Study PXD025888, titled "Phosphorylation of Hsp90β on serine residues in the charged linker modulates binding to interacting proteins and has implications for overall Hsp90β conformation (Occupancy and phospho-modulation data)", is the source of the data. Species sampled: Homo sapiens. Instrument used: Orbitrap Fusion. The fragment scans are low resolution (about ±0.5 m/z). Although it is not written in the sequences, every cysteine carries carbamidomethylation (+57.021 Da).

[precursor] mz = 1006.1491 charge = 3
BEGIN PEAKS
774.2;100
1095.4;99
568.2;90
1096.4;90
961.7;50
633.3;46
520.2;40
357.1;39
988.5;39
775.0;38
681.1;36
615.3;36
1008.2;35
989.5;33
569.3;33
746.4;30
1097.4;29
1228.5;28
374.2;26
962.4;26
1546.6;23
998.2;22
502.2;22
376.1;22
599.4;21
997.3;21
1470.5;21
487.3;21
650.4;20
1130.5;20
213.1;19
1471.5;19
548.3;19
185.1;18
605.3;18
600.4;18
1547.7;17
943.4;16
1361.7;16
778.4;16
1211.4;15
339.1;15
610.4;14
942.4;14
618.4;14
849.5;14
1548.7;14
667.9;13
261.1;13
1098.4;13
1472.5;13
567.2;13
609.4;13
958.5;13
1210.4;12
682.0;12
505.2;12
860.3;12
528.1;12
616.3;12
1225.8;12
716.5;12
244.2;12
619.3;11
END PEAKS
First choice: VLVHR[+10.0083]PHGPELDADPYDPGEEDPAQSR[+10.0083] 99%
Calculated mass: 3015.4226 Da; Precursor mass error: +1.0 ppm; Explained intensity: 43%; Bond coverage: 12 of 26; From protein: Nucleolar complex protein 4 homolog (NOC4L, Q9BVI4); Protein positions: 403-429; Species: Homo sapiens; Precursor neutral mass: 3015.425 Da
Fragment ions:
  185.1 y1
  213.1 b2
  357.1 b6++
  502.2 b9++
  548.3 y10++
  568.2 y5
  569.3 y5 isotope
  615.3 b5
  616.3 b5 isotope
  681.1 b12++
  716.5 b13++
  774.2 b14++
  849.5 b7
  961.7 b17++
  998.2 y9 or y18-H2O++
  1095.4 y10
  1210.4 y11
  1470.5 y13
  1471.5 y13 isotope
  1546.6 b14
  1547.7 b14 isotope